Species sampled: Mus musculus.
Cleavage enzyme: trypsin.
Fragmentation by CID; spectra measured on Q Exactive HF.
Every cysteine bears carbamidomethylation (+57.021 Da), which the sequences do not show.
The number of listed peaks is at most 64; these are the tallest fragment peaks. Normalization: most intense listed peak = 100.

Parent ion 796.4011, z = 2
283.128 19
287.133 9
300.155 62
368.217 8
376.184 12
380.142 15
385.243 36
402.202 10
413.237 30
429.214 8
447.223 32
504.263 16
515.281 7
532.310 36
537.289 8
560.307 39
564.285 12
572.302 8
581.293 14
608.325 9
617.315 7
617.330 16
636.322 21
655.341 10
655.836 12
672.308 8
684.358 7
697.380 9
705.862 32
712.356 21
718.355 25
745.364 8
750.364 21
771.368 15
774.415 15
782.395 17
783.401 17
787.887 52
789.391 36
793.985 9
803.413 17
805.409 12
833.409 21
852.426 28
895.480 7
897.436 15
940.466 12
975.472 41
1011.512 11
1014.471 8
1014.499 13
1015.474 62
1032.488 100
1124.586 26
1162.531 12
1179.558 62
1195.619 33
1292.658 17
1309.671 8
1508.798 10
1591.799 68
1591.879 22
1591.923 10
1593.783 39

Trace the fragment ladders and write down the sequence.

A neutral mass of 1590.788 Da follows from the precursor at m/z 796.4011 with charge 2+.

For the y series, read from the C-terminus and start from water plus a proton (19.018):
y2 283.128: +264.110 = a gap that may be T + Y (this step gives no order)
y? 581.293: +298.165 = an open gap
y? 718.355: +137.062 = H
y? 789.391: +71.036 = A
y? 975.472: +186.081 = W
y? 1032.488: +57.016 = G
y? 1179.558: +147.070 = F
y? 1292.658: +113.100 = L/I
Spacing between the final y ion and MH+: 299.14 = an open gap

b series | from N-terminus | start H+ (1.007):
b? 300.155: +299.148 = a gap that may be L/I + W (this step gives no order)
b? 413.237: +113.082 = L/I
b? 560.307: +147.070 = F
b? 617.330: +57.023 = G
b? 803.413: +186.083 = W
b? 1011.512: +208.099 = a gap that may be A + H (this step gives no order)
b? 1124.586: +113.074 = L/I
b? 1195.619: +71.033 = A
b? 1309.671: +114.052 = N
From the last b ion to the whole peptide (MH+, less water): 264.11 = a gap that may be T + Y (this step gives no order)

Reading, N- to C-terminus: (299.148 Da)LFGWAHLAN(264.110 Da) (unresolved stretches are given as masses). L is written for L/I.

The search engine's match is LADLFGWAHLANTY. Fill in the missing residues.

- LAD: calculated 299.148, observed 299.148
- TY: calculated 264.111, observed 264.110
Its calculated mass is 1590.783 Da, and the precursor gives 1590.788.

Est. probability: 99%
Peak identities: y2 (283.128), internal ANT (287.133), b3 (300.155), internal DLF (376.184), y3-NH3 (380.142), a4 (385.243), b4 (413.237), internal ADLF (447.223), internal LFGW (504.263), a5 (532.310), b5 (560.307), y5 (581.293), b6 (617.330), b12²⁺ (655.341), b13²⁺ (705.862), y6 (718.355), y7-H2O (771.368), precursor-NH3²⁺ (787.887), y7 (789.391), b7 (803.413), y8 (975.472), b9 (1011.512), y9-H2O (1014.471), y9-NH3 (1015.474), y9 (1032.488), b10 (1124.586), y10-NH3 (1162.531), y10 (1179.558), b11 (1195.619), y11 (1292.658), b12 (1309.671), precursor (1591.799)